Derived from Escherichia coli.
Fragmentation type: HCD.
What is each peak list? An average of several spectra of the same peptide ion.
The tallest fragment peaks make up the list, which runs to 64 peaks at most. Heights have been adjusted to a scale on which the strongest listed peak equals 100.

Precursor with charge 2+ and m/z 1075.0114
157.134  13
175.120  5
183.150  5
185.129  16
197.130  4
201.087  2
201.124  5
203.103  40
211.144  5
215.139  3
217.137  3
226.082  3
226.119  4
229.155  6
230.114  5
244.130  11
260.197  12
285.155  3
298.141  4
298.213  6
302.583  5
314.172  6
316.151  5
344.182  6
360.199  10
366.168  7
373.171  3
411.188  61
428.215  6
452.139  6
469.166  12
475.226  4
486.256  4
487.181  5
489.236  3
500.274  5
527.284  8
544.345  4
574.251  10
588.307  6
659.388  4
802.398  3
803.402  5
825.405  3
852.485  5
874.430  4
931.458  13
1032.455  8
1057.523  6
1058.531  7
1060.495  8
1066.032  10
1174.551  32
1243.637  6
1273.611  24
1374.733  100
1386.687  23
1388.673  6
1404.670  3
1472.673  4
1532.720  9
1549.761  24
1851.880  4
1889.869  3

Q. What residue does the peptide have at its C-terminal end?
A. Residue: arginine (R).

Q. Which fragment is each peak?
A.
- 1174.551: y11
- 1549.761: y14
- 1273.611: y12
- 1386.687: y13
- 931.458: y9
- 469.166: b4-H2O
- 360.199: y3
- 1532.720: y14-NH3
- 1060.495: y10
- 588.307: y5
- 175.120: y1
- 803.402: y7
- 487.181: b4
- 475.226: y4
- 874.430: y8
- 226.082: b2-H2O

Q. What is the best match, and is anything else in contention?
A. ENQDIYLVNEGANTLDNAR, 99%

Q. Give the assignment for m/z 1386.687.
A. m/z 1386.687 is identified as y13, representing the last 13 residues (LVNEGANTLDNAR), charge 1+.

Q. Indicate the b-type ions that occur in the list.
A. b4.

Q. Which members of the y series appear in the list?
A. y1, y3, y4, y5, y7, y8, y9, y10, y11, y12, y13 and y14.

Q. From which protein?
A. Oxalyl-CoA decarboxylase (oxc, P0AFI0), residues 385 to 403.